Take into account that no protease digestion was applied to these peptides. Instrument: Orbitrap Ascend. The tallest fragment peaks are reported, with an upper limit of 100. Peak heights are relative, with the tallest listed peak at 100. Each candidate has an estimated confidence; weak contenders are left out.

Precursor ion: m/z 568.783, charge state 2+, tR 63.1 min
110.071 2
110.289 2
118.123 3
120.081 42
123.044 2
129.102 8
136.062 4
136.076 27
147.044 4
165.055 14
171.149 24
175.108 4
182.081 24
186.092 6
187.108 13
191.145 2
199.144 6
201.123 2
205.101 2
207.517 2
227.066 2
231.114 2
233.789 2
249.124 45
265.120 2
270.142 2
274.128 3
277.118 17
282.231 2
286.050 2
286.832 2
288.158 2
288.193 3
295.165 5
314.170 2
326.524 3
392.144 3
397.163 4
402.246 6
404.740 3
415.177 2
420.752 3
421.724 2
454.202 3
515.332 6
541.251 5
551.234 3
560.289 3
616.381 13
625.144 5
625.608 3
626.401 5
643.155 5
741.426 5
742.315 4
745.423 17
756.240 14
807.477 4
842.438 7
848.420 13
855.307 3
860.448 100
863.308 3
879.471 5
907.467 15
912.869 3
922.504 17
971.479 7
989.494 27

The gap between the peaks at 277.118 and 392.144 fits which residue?
With a residue mass of 115.027, aspartate (D) matches the gap of 115.026.

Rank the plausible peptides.
FEDETIRNI
Conf.: 99%
Runners-up: none found

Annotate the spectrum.
- 120.081: imm(F)
- 249.124: a2+
- 277.118: b2+
- 392.144: b3+
- 402.246: y3+
- 421.724: y7-H2O++
- 515.332: y4+
- 616.381: y5+
- 745.423: y6+
- 842.438: y7-H2O+
- 860.448: y7+
- 971.479: y8-H2O+
- 989.494: y8+

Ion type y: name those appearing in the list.
y3, y4, y5, y6, y7 and y8.

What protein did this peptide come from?
2'-5'-oligoadenylate synthase 2 (OAS2, P29728), residues 271 to 279.

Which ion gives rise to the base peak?
The m/z 860.448 peak is y7+, meaning the last 7 residues (DETIRNI), charge 1+.

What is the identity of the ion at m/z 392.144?
The ion b3+ accounts for m/z 392.144: the first 3 residues (FED), charge 1+.